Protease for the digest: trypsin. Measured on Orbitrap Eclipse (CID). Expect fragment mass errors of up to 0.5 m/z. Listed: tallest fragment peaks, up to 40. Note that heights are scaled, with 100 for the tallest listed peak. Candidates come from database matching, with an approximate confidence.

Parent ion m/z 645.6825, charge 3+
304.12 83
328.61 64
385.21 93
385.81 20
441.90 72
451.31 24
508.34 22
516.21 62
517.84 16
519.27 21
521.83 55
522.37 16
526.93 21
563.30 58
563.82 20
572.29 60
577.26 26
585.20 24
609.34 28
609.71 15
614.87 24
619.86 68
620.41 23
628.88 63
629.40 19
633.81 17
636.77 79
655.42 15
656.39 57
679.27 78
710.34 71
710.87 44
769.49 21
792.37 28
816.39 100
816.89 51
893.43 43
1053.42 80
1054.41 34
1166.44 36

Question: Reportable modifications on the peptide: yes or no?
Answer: Yep: a TMTpro tag on the N-terminus and carbamidomethylation on C6.

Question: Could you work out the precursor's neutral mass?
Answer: Multiplying (m/z − 1.00728) by 3 gives a neutral mass of 1934.026 Da.

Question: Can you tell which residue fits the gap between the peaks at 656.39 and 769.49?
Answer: The two peaks differ by 113.10; this matches leucine or isoleucine (L/I), residue mass 113.08.

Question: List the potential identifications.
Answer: [TMTpro]-LTHLIC[Carbamidomethyl]TLYPDER
Estimated confidence: 99%
Other contenders: none in contention

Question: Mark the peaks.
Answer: 304.12 y2, 328.61 b3(2+), 385.21 b4(2+), 441.90 b5(2+), 516.21 y4, 519.27 b2, 521.83 b6(2+), 563.30 b7-H2O(2+), 572.29 b7(2+), 619.86 b8-H2O(2+), 628.88 b8(2+), 656.39 b3, 679.27 y5, 710.34 b9(2+), 769.49 b4, 792.37 y6, 816.39 b11(2+), 893.43 y7, 1053.42 y8, 1054.41 y8+i, 1166.44 y9

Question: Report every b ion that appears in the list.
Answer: b2, b3, b4, b5, b6, b7, b8, b9 and b11.

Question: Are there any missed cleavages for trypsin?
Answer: Zero missed sites.